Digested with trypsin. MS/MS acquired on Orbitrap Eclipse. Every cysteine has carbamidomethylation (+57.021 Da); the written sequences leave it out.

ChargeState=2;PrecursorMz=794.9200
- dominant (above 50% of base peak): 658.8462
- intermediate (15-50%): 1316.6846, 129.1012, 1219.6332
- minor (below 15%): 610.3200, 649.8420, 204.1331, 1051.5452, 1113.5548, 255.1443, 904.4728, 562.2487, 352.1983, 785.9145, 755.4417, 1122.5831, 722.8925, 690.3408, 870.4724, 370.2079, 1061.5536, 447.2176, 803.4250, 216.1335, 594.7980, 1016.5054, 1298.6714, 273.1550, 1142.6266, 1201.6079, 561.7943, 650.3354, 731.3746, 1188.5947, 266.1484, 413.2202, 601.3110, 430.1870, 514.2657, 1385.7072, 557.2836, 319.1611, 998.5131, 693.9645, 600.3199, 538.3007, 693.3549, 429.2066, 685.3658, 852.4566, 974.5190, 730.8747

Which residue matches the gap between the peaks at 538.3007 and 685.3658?
The residue mass of phenylalanine (F) is 147.0684, which matches the gap of 147.0651.

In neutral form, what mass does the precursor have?
Subtract 1.00728 from the m/z and multiply the result by 2: 1587.825 Da.

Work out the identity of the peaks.
204.1331,y2
319.1611,y3
447.2176,y4
562.2487,y5
690.3408,y6
803.4250,y7
904.4728,y8
1051.5452,y9
1122.5831,y10
561.7943,y10²⁺
1219.6332,y11
610.3200,y11²⁺
1316.6846,y12
658.8462,y12²⁺
722.8925,y13²⁺
273.1550,b3
370.2079,b4
538.3007,b6
685.3658,b7
1142.6266,b11
1385.7072,b13
693.3549,b13²⁺
129.1012,y1-H2O
429.2066,y4-H2O
601.3110,y11-H2O²⁺
1298.6714,y12-H2O
649.8420,y12-H2O²⁺
650.3354,y12-NH3²⁺
255.1443,b3-H2O
352.1983,b4-H2O
785.9145,prec-H2O²⁺
216.1335,SK internal
266.1484,PPA internal
413.2202,PPAF internal
514.2657,PPAFT internal

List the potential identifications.
GSKPPAFTLKDQDGK
Estimated probability: 99%